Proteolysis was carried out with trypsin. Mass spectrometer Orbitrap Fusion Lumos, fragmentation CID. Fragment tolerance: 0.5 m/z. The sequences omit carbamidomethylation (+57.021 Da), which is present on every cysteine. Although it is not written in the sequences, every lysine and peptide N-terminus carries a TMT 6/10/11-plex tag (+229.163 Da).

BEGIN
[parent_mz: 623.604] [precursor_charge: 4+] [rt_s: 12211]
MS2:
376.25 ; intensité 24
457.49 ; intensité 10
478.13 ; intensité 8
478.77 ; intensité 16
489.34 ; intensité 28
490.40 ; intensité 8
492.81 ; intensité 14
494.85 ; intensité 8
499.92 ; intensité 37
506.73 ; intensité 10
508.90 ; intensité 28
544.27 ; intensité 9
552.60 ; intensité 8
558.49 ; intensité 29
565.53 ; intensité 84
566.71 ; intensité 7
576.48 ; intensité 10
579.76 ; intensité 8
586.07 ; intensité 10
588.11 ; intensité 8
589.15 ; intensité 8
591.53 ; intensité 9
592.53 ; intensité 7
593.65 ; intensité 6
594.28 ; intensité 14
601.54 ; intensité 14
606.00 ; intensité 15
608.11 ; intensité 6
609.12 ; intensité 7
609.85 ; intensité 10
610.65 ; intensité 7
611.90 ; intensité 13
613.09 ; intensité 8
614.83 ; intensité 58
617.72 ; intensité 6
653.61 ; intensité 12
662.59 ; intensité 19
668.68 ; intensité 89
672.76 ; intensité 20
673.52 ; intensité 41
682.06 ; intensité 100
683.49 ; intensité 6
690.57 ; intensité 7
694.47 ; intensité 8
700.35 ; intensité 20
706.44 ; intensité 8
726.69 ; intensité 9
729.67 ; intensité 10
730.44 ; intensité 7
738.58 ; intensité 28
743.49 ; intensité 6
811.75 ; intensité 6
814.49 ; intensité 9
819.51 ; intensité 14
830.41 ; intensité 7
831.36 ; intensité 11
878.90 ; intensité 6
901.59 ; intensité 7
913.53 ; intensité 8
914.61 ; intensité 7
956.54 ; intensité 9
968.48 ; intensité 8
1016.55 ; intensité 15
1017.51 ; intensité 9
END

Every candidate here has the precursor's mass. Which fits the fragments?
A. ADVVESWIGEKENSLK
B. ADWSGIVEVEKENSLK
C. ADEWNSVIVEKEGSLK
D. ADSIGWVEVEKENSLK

Candidate A.

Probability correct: 99%
Peak annotations: y1 (376.25), y2 (489.34), y2 13C (490.40), b8 2+ (565.53), y3 (576.48), y7 2+ (653.61), y8 2+ (682.06), y4 (690.57), y9 2+ (738.58), b5 (743.49), y5 (819.51), b6 (830.41), y10 2+ (831.36), b12 2+ (901.59), b7 (1016.55), b7 13C (1017.51)